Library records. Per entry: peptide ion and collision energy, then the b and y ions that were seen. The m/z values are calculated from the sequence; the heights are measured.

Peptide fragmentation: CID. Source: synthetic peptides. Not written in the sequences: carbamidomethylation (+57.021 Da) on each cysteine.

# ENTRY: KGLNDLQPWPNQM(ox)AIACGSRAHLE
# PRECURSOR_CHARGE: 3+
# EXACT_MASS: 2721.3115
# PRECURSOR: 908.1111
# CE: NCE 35
      mass      Abund      label
--------------------------------
   385.214         21       b7²⁺
   398.203         64         y3
   413.251         42         b4
   465.217         42       y8²⁺
   469.241         64         y4
   500.735         42       y9²⁺
   526.780         42       b9²⁺
   528.278        128         b5
   557.277         42      y10²⁺
   575.306         42      b10²⁺
   592.796         64      y11²⁺
   625.342         85         y5
   632.328         42      b11²⁺
   641.362        170         b6
   666.313         42      y12²⁺
   696.357         85      b12²⁺
   712.374        149         y6
   730.343         42      y13²⁺
   769.420        914         b7
   787.364        106      y14²⁺
   805.393        149      b14²⁺
   835.891        872      y15²⁺
   861.935         85      b15²⁺
   866.473        106         b8
   897.454         21      b16²⁺
   928.930         64      y16²⁺
   929.426        319         y8
   977.469        999      b17²⁺
  1000.463        617         y9
  1041.486        106      y18²⁺
  1049.496         21      b19²⁺
  1052.552        595         b9
  1098.028        149      y19²⁺
  1113.547        170        y10
  1127.546        149      b20²⁺
  1149.605         42        b10
  1155.541         64      y20²⁺
  1163.065        255      b21²⁺
  1184.584        170        y11
  1212.563         42      y21²⁺
  1231.594        340      b22²⁺
  1263.648         64        b11
  1269.105         42      y22²⁺
  1288.136         85      b23²⁺
  1297.616        213      y23²⁺
  1331.620         64        y12
  1391.707         42        b12
  1538.742         21        b13
  1670.774         42        y15
END

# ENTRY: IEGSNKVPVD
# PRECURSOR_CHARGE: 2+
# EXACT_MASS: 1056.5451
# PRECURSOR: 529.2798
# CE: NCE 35
      mass      Abund      label
--------------------------------
   233.113         20         y2
   243.134        180         b2
   300.155         20         b3
   330.166        649         y3
   387.187         40         b4
   408.217         20       y8²⁺
   413.227        180       b8²⁺
   429.234         60         y4
   462.761        440       b9²⁺
   472.738        120       y9²⁺
   501.230        110         b5
   557.329         30         y5
   629.325        100         b6
   671.372         70         y6
   728.394        999         b7
   758.404         50         y7
   815.426        509         y8
   825.446         40         b8
   924.515         50         b9
   944.468         40         y9
END

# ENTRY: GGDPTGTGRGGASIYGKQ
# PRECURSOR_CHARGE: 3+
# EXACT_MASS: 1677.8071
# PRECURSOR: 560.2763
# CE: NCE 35
      mass      Abund      label
--------------------------------
   230.077        160         b3
   332.193         80         y3
   428.178         80         b5
   492.728        160      b12²⁺
   495.256        440         y4
   536.244         80      b13²⁺
   547.291        240      y11²⁺
   586.247         80         b7
   592.786        360      b14²⁺
   597.815        160      y12²⁺
   608.340         80         y5
   626.326        519      y13²⁺
   674.318        120      b15²⁺
   676.849        320      y14²⁺
   695.372        120         y6
   725.376        999      y15²⁺
   766.409        160         y7
   782.889        200      y16²⁺
END

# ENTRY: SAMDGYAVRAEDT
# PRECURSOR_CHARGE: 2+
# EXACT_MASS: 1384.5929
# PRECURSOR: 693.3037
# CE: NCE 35
      mass      Abund      label
--------------------------------
   235.092         30         y2
   290.117         40         b3
   345.674         10       y6²⁺
   364.135         20         y3
   405.144         50         b4
   435.172         40         y4
   462.165         60         b5
   476.221         20       b9²⁺
   511.740         20      b10²⁺
   548.749         60      y10²⁺
   576.261        140      b11²⁺
   591.273        490         y5
   614.269        999      y11²⁺
   625.229        220         b6
   633.775        599      b12²⁺
   649.788         70      y12²⁺
   761.379        280         y7
   795.334        160         b8
   924.442        210         y8
   951.435        130         b9
   981.464        120         y9
  1022.472         60        b10
  1096.491        390        y10
  1151.515        140        b11
  1227.531         30        y11
  1266.542         10        b12
END

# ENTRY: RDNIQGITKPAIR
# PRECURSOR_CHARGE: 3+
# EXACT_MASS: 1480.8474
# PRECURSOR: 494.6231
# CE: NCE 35
      mass      Abund      label
--------------------------------
   175.119         50         y1
   228.650         30       y4²⁺
   272.135         30         b2
   288.203         10         y2
   292.698         20       y5²⁺
   314.164         30       b5²⁺
   343.221        232       y6²⁺
   359.240         20         y3
   386.178         61         b3
   399.763         20       y7²⁺
   428.274         81       y8²⁺
   449.741         71       b8²⁺
   456.293        999         y4
   499.262         50         b4
   548.846         20      y10²⁺
   562.315        242      b10²⁺
   584.388        121         y5
   597.833         20      b11²⁺
   605.867         20      y11²⁺
   627.321        656         b5
   654.375         61      b12²⁺
   663.380         50      y12²⁺
   684.342        222         b6
   685.436        383         y6
   797.426        161         b7
   798.520         91         y7
   855.541         91         y8
   898.474        101         b8
  1026.569         10         b9
END

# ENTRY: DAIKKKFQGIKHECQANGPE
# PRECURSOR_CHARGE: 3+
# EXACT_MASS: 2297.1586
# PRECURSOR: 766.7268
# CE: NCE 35
      mass      Abund      label
--------------------------------
   245.113        160         y2
   300.155         20         b3
   302.135        120         y3
   416.178         30         y4
   480.287         10       b8²⁺
   487.215         20         y5
   521.206         30       y9²⁺
   556.345         60         b5
   565.340        150      b10²⁺
   585.254         50      y10²⁺
   615.273         20         y6
   629.388        250      b11²⁺
   641.796         40      y11²⁺
   670.307         40      y12²⁺
   684.440        170         b6
   697.917        100      b12²⁺
   734.336        200      y13²⁺
   775.304         20         y7
   807.870         60      y14²⁺
   831.509         50         b7
   842.454        110      b14²⁺
   871.918        100      y15²⁺
   904.346         60         y8
   906.483        290      b15²⁺
   935.965        220      y16²⁺
   942.001        589      b16²⁺
   959.567         40         b8
   999.023        999      b17²⁺
  1000.013        320      y17²⁺
  1016.589         20         b9
  1027.534        899      b18²⁺
  1041.405         80         y9
  1056.555         40      y18²⁺
  1076.060         70      b19²⁺
  1129.673         60        b10
  1169.500         40        y10
  1257.768         50        b11
END

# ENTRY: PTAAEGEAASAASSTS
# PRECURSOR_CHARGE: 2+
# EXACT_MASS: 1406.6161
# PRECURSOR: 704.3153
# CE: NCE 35
      mass      Abund      label
--------------------------------
   270.145         50         b3
   294.130         50         y3
   381.162         60         y4
   452.199        340         y5
   470.225        170         b5
   523.236        130         y6
   527.246         20         b6
   610.268        140         y7
   656.289        999         b7
   681.305        809         y8
   752.342        230         y9
   798.363        250         b9
   885.395        140        b10
   938.406        230        y11
   956.432        599        b11
  1027.469        310        b12
  1067.449         50        y12
  1114.501         30        b13
  1138.486         70        y13
END

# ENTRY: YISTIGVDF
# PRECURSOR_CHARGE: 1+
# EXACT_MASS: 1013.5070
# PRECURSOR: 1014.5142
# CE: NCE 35
      mass      Abund      label
--------------------------------
   364.187         21         b3
   437.203         21         y4
   465.234        106         b4
   550.287        351         y5
   578.318        393         b5
   635.340        170         b6
   651.335        191         y6
   734.408        595         b7
   738.367        372         y7
   849.435        999         b8
   851.451         32         y8
END

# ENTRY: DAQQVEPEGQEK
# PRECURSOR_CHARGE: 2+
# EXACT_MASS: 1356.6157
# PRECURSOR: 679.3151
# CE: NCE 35
      mass      Abund      label
--------------------------------
   276.155         30         y2
   315.130         60         b3
   404.214         20         y3
   408.690         10       y7²⁺
   443.188        150         b4
   461.235        130         y4
   522.254         20       y9²⁺
   542.257        599         b5
   586.283        240      y10²⁺
   590.278         30         y5
   621.802        120      y11²⁺
   671.299        559         b6
   687.331        699         y6
   768.352         10         b7
   816.373        999         y7
   897.395         60         b8
   915.442        320         y8
   954.416         30         b9
  1043.500        210         y9
  1082.475         50        b10
  1211.517         40        b11
END

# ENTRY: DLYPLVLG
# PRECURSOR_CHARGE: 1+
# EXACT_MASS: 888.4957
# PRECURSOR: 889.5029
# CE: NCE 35
      mass      Abund      label
--------------------------------
   489.234         20         b4
   498.329        360         y5
   602.318         60         b5
   661.392         80         y6
   701.387        899         b6
   774.476         20         y7
   814.471        999         b7
END

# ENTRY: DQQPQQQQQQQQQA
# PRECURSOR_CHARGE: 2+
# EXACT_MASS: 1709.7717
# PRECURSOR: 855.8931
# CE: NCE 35
      mass      Abund      label
--------------------------------
   372.151        419         b3
   474.231        226         y4
   597.263        354         b5
   602.289        226         y5
   725.321        934         b6
   730.348        387         y6
   981.438        838         b8
   986.465        999         y8
  1109.497        451         b9
  1114.524        967         y9
  1237.556        709        b10
  1242.582         64        y10
  1339.635        676        y11
  1365.614        451        b11
  1493.673        226        b12
END

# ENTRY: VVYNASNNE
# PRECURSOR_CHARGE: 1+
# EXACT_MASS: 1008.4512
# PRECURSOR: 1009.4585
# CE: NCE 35
      mass      Abund      label
--------------------------------
   463.178         20         y4
   476.250         20         b4
   534.215         90         y5
   547.287        370         b5
   634.320        170         b6
   648.258        380         y6
   748.362        440         b7
   811.322        999         y7
   862.405        529         b8
   910.390         40         y8
END

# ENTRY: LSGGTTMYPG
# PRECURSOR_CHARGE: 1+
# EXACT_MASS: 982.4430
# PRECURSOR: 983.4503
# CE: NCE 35
      mass      Abund      label
--------------------------------
   517.262         67         b6
   648.302        117         b7
   783.334        133         y8
   811.365        999         b8
   908.418         33         b9
END